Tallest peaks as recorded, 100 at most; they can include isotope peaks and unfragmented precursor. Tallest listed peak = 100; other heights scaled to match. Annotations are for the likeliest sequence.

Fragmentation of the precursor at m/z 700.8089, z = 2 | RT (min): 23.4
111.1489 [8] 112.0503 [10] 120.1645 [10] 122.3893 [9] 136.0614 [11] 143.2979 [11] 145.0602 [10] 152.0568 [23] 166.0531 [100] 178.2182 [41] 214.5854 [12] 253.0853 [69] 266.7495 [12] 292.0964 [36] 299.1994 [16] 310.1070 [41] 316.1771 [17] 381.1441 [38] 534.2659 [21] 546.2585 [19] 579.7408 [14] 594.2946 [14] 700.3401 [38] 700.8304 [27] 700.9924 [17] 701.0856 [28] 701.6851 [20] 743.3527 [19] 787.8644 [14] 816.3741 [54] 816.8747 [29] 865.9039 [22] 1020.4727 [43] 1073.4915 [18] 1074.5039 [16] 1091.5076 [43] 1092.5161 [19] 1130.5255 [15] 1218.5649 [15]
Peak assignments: y1 166.0531; y2 253.0853; y3 310.1070; y4 381.1441; b5 534.2659; b10 1020.4727; b11 1091.5076; b11^2+ 546.2585; y3-H2O 292.0964; b3-H2O 316.1771; b11-H2O 1073.4915; b12-H2O 1130.5255; int. GS 145.0602; b11-H2O 13C 1074.5039; b11 13C 1092.5161
Assignment: HPVAEPSSSQAGSM[Oxidation]
Probability: 0.90
Modified residues: oxidation on M14; Explained intensity: 52%; Bond coverage: 5 of 13; Observed mass: 1399.603 Da

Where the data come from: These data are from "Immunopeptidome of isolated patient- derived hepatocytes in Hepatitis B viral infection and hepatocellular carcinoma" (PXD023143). Sample from Homo sapiens. The sample: extract: HLA-I bound peptides (immunoprecipitation). Undigested sample; no protease applied. Instrument = Orbitrap Fusion Lumos; fragmentation = HCD.